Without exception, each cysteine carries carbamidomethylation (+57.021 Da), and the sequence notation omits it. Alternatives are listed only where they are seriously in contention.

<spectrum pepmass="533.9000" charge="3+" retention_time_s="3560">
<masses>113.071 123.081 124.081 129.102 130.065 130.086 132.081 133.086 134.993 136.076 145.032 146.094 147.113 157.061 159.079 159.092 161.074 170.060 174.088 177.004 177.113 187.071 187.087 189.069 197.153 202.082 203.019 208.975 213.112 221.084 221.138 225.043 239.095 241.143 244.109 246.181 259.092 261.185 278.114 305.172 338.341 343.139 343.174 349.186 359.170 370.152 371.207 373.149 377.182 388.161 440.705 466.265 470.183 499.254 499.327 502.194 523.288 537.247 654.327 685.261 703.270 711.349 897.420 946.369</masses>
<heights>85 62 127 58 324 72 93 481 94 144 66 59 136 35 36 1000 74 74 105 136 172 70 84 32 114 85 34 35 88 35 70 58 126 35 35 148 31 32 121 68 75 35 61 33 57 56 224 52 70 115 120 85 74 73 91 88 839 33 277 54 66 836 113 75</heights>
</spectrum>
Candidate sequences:
  NSWGEEWGMGGYVK [99%]
Modifications: none; Chemical formula: C72H98N18O22S; Calculated mass: 1598.6824 Da; Matched intensity: 58%; Cleavages seen: 9 of 13; Protein match: Procathepsin L (CTSL, P07711); Species: Homo sapiens
Fragment matches:
ion	m/z
y1-H2O	129.102
y1-NH3	130.086
imm(Y)	136.076
y1	147.113
imm(W)	159.092
int GM-CO	161.074
a2	174.088
int GE	187.071
int GM	189.069
b2	202.082
int WG	244.109
y2	246.181
int EE	259.092
int GGY	278.114
b3-H2O	370.152
int WGE	373.149
int GGYV	377.182
b3	388.161
y8-NH3²⁺	440.705
y4	466.265
int WGEE	502.194
y5	523.288
y6	654.327
b6-H2O	685.261
b6	703.270
y7	711.349
b8	946.369

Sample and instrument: Organism: Homo sapiens. The sample was digested using trypsin. Fragmentation type: HCD.